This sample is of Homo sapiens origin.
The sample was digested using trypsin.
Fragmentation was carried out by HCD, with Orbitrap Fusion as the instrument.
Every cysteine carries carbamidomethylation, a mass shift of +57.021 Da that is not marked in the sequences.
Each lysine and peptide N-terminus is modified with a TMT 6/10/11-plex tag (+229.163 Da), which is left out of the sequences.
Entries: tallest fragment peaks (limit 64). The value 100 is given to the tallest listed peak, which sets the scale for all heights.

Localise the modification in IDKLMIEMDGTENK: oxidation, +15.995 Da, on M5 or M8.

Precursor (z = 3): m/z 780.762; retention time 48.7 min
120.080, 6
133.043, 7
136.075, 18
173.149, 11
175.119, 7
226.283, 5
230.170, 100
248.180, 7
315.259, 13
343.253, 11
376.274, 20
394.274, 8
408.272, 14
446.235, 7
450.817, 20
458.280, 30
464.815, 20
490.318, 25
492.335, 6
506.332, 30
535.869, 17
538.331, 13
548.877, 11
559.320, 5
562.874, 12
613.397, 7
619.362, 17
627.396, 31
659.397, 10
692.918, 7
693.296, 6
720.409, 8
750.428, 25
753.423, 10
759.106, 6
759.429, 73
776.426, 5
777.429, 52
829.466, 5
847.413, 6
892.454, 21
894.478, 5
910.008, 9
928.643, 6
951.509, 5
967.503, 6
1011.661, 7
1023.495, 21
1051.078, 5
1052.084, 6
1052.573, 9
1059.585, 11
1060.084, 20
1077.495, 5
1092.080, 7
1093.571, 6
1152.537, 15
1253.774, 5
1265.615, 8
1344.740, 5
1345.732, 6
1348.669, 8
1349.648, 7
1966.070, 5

Compatible with b5(2+) at 538.331, y7 at 1023.495 and y8 at 1152.537: M5. Not compatible: M8. The modification is located at M5, i.e. IDKLM[Oxidation]IEMDGTENK.

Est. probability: 99%
Identified fragments: 230.170 is cleaved tag | 315.259 is a1 | 343.253 is b1 | 376.274 is y1 | 408.272 is b3(2+) | 458.280 is b2 | 464.815 is b4(2+) | 490.318 is y2 | 538.331 is b5(2+) | 619.362 is y3 | 659.397 is b7(2+) | 720.409 is y4 | 759.429 is p-64(3+) | 777.429 is y5 | 892.454 is y6 | 1011.661 is b5-64 | 1023.495 is y7 | 1152.537 is y8 | 1265.615 is y9